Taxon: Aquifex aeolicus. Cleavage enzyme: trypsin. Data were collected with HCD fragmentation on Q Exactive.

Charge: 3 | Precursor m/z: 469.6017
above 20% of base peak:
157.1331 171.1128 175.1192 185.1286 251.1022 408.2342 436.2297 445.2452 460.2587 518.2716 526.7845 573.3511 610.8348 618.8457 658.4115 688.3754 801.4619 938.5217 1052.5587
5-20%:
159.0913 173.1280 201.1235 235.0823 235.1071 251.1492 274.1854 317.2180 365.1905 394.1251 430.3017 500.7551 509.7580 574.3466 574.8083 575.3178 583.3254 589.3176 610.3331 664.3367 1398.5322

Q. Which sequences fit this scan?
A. AVALNHLDIWVR
Estimated probability: 99%

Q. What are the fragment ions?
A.
| m/z | ion |
|---|---|
| 618.8457 | y10^2 |
| 801.4619 | y6 |
| 688.3754 | y5 |
| 526.7845 | y8^2 |
| 171.1128 | b2 |
| 573.3511 | y4 |
| 175.1192 | y1 |
| 1052.5587 | y8 |
| 938.5217 | y7 |
| 518.2716 | y8-17^2 |
| 157.1331 | int. AL-28 |
| 460.2587 | y3 |
| 436.2297 | int. ALNH |
| 185.1286 | int. AL |
| 610.3331 | y10-17^2 |
| 583.3254 | y9^2 |
| 574.8083 | y9-17^2 |
| 159.0913 | W immonium |
| 589.3176 | b6-17 |
| 251.1492 | int. HL |
| 365.1905 | int. LNH |
| 274.1854 | y2 |

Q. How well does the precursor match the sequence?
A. Calc. m/z 469.6016, error +0.2 ppm.

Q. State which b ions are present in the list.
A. b2.

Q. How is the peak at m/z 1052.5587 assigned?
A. That's y8 at m/z 1052.5587, in other words the last 8 residues (NHLDIWVR), charge 1+.

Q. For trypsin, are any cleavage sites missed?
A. None were missed.